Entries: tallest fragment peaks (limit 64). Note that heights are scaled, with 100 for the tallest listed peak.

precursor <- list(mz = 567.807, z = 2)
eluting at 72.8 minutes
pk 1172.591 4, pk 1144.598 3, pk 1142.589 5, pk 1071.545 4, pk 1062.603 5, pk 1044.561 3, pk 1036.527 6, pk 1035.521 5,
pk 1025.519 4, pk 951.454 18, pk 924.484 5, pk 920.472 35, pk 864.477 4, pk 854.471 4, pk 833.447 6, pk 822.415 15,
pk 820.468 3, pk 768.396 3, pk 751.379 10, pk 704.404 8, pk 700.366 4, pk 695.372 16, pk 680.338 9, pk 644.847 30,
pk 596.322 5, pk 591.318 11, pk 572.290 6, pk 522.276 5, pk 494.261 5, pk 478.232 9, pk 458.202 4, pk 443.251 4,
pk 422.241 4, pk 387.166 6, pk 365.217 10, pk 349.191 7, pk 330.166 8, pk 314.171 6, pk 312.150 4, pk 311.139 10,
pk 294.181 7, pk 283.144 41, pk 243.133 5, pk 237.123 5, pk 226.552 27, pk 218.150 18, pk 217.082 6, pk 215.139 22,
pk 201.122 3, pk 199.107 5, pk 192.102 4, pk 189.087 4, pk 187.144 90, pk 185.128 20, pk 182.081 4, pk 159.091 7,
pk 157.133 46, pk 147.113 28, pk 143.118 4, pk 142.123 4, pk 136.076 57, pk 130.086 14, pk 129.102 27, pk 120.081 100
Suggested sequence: TLSEIIEMAK (confidence 99%)
Molecular formula: C49H87N11O17S
Calculated mass: 1133.6002 Da
Share of listed intensity explained: 34%
Organism: Fervidobacterium pennivorans
Peak identities: {"y1": 147.113, "y2": 218.150, "y3": 349.191, "y4": 478.232, "y5": 591.318, "y6": 704.404, "y7": 833.447, "y8": 920.472, "b2": 215.139, "y1-H2O": 129.102, "y1-NH3": 130.086, "y2-NH3": 201.122, "a2": 187.144, "internal-LSE": 330.166, "internal-LSEI": 443.251}
Likely interfering peptide: ALEAAWEAFK/2 at m/z 568.29, with b2 185.128, y2 294.181, b3 314.171, y3 365.217, y4 494.261, y5 680.338, y6 751.379, y7 822.415, y8 951.454

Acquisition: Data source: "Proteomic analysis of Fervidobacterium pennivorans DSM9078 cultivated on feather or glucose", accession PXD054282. The sample comes from Fervidobacterium pennivorans DSM 9078. Sample details: strain: DSM 9078; genome: CP003260. Enzyme: trypsin. Measured on Orbitrap Exploris 480.